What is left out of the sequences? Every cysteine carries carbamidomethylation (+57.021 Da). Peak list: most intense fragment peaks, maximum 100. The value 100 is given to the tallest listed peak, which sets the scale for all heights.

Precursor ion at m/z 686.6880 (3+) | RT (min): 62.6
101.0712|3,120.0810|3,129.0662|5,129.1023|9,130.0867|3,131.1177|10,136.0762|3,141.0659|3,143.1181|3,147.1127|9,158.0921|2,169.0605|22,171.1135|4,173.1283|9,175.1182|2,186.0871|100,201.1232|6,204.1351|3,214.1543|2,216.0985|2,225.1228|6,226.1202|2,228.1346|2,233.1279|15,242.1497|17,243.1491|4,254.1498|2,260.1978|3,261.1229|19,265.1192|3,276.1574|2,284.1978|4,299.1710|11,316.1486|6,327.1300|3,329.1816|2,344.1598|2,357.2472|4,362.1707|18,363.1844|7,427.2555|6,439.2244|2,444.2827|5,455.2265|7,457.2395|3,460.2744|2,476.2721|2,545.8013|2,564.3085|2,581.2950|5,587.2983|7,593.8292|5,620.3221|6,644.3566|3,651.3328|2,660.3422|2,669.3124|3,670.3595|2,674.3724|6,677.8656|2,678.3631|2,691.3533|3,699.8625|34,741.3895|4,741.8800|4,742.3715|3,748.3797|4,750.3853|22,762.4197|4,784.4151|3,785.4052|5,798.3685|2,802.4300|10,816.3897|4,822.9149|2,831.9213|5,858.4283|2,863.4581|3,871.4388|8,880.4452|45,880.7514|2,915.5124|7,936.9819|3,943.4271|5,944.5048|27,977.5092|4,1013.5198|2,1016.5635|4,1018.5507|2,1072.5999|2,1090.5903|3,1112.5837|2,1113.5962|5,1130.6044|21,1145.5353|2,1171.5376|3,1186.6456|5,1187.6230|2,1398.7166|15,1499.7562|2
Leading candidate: GQIPYTPDNKPVQGSISEK 0.99
Modifications: none
Precursor error: -0.4 ppm
Matched intensity: 70%
Backbone bonds with an ion: 15 of 18
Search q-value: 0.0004
Neutral mass: 2057.042 Da
Annotated peaks:
Imm-Q: 101.0712
y1-H2O: 129.1023
y1-NH3: 130.0867
Imm-Y: 136.0762
y1: 147.1127
a2: 158.0921
b2-NH3: 169.0605
int SI-CO: 173.1283
b2: 186.0871
int SI: 201.1232
int QI-CO: 214.1543
int VQ: 228.1346
int PY-CO: 233.1279
int QI: 242.1497
int PY: 261.1229
int YT: 265.1192
y2: 276.1574
b3: 299.1710
int PDN: 327.1300
int PYT-H2O: 344.1598
int PYT: 362.1707
y3: 363.1844
int PDNK: 455.2265
y4: 476.2721
y16(3+): 587.2983
y11(2+): 593.8292
y6: 620.3221
y12(2+): 651.3328
b6: 660.3422
y13-NH3(2+): 691.3533
y13(2+): 699.8625
y14-H2O(2+): 741.3895
y14-NH3(2+): 741.8800
y7: 748.3797
y14(2+): 750.3853
y15-H2O(2+): 822.9149
y15(2+): 831.9213
y16-H2O(2+): 871.4388
y16(2+): 880.4452
y17(2+): 936.9819
y9: 944.5048
y10: 1072.5999
y11: 1186.6456
y13: 1398.7166
y14: 1499.7562

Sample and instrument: Cleaved with trypsin. Dissociation method: HCD.